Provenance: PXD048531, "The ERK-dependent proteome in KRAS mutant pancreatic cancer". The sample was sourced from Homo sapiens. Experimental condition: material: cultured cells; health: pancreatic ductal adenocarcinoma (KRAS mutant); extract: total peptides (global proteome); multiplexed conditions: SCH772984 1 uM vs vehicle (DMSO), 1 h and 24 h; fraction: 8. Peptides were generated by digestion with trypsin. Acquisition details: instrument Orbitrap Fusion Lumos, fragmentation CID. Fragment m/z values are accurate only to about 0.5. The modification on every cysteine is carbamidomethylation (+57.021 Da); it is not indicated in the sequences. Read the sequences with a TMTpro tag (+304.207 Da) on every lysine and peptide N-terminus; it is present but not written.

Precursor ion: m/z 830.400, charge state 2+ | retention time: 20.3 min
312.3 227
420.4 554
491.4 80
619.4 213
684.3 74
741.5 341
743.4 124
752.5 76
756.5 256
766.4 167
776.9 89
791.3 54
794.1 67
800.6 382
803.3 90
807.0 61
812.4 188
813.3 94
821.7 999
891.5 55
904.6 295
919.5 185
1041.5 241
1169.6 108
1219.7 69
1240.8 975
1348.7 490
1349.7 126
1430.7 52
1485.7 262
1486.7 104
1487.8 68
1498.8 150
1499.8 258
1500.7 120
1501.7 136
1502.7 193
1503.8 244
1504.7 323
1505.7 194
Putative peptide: DAQHYGGWEHR (0.99)
Mods: only the fixed ones; Matched intensity: 66%; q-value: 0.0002; Protein: Neutral alpha-glucosidase AB (GANAB, Q14697); Protein positions: 559-569; Taxon: Homo sapiens; Neutral mass: 1658.785 Da; Order not shown by the fragments: G7-W8
Interpreted peaks:
312.3,y2
684.3,y5
741.5,y6
904.6,y7
1041.5,y8
1169.6,y9
1240.8,y10
420.4,b1
491.4,b2
619.4,b3
756.5,b4
919.5,b5
1219.7,b8
1348.7,b9
1485.7,b10
743.4,b10++
891.5,a5
821.7,p-H2O++
1349.7,b9 M+1
1486.7,b10 M+1